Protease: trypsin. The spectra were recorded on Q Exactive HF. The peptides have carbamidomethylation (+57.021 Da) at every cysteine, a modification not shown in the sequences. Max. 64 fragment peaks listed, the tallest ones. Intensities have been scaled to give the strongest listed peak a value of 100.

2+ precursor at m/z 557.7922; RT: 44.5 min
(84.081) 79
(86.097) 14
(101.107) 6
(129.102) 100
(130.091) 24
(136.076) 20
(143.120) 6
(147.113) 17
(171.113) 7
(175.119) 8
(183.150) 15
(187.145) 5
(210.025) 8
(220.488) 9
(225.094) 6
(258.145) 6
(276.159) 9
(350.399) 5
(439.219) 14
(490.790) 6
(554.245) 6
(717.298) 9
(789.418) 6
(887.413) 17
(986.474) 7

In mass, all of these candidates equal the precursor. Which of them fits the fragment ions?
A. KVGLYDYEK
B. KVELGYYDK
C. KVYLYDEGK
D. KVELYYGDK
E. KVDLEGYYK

Candidate A: KVGLYDYEK. Totals of matched b and y ions: 7 for A, 3 for B, 3 for C, 3 for D and 3 for E.

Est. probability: 0.99
Peak identities:
- 147.113: y1
- 276.159: y2
- 439.219: y3
- 554.245: y4
- 717.298: y5
- 887.413: y7
- 986.474: y8
- 129.102: y1-H2O
- 258.145: y2-H2O
- 101.107: a1
- 84.081: K-NH3 immonium
- 86.097: L/I immonium
- 136.076: Y immonium